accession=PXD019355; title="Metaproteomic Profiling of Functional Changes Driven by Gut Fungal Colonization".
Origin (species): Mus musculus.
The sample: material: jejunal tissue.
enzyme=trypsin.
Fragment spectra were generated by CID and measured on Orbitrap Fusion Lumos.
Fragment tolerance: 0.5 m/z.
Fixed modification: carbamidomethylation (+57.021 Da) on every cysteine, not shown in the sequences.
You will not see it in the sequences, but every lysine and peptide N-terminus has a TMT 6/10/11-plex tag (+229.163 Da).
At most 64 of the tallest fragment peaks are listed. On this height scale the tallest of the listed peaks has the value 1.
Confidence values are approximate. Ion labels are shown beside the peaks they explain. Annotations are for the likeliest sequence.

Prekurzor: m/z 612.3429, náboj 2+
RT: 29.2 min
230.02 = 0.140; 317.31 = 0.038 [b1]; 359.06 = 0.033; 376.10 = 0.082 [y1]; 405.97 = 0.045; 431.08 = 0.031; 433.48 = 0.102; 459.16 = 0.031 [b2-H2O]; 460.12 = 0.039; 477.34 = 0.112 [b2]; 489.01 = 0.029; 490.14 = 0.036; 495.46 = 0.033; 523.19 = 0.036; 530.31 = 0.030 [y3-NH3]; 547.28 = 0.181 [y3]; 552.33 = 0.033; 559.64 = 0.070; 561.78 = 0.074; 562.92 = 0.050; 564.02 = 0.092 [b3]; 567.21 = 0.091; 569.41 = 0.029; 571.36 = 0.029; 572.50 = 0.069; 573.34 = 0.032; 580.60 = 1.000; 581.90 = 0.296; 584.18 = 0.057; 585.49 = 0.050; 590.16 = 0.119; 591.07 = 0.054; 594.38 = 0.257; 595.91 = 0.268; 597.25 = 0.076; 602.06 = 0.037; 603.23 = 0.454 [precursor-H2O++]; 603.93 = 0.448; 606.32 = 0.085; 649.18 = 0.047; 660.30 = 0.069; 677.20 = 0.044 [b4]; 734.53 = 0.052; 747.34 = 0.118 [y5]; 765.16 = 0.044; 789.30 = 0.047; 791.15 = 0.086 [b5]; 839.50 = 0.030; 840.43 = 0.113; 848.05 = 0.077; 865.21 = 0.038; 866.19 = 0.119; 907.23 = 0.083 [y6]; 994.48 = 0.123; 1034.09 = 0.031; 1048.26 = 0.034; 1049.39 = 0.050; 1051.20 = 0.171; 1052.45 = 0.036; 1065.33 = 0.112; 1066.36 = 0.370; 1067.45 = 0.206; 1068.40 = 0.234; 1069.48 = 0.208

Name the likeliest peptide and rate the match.
* SCSINGK - 99%